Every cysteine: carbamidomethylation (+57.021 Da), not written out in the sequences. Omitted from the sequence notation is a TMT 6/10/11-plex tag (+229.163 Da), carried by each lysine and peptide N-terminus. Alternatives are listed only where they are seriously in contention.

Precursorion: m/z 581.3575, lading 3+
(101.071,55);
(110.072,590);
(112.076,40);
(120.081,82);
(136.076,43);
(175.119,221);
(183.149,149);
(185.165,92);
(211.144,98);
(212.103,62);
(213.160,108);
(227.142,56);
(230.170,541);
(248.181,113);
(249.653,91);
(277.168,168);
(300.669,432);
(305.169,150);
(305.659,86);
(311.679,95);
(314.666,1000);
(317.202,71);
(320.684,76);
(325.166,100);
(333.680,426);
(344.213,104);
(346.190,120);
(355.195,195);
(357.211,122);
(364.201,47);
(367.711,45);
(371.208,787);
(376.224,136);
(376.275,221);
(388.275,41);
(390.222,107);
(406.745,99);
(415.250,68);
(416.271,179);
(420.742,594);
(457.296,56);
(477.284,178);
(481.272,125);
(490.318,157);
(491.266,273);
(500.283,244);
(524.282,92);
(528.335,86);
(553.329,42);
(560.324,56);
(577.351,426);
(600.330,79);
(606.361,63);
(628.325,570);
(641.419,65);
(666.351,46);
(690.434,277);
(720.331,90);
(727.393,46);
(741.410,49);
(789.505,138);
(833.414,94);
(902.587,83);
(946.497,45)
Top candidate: SSSHIVLVISNK (confident)
Mods: only the fixed ones
Elemental formula: C72[13C]8H138N18[15N]2O22
Calculated mass: 1741.0504 Da
Mass error: +0.2 ppm
Matched intensity: 57%
Bond coverage: 10 of 11
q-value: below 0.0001
Precursor neutral mass: 1741.051 Da
Residues whose order the peaks leave open: none
Peak identities: 110.072 imm(H); 185.165 internal IV-CO; 213.160 internal IV; 230.170 cleaved tag; 305.659 b4-H2O++; 314.666 b4++; 317.202 b1+; 371.208 b5++; 376.275 y1+; 420.742 b6++; 477.284 b7++; 490.318 y2+; 491.266 b3+; 560.324 y3-NH3+; 577.351 y3+; 600.330 a4+; 628.325 b4+; 690.434 y4+; 741.410 b5+; 789.505 y5+; 902.587 y6+

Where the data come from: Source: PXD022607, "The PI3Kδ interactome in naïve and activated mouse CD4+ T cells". Sample: Mus musculus. Sample details: material: CD4+ T cell blasts; extract: streptavidin affinity purification; mixed: p110δ-AviTag vs control pull-down, unstimulated vs TCR-stimulated. The digesting enzyme was trypsin. Spectra were acquired by HCD fragmentation; the instrument was Q Exactive Plus.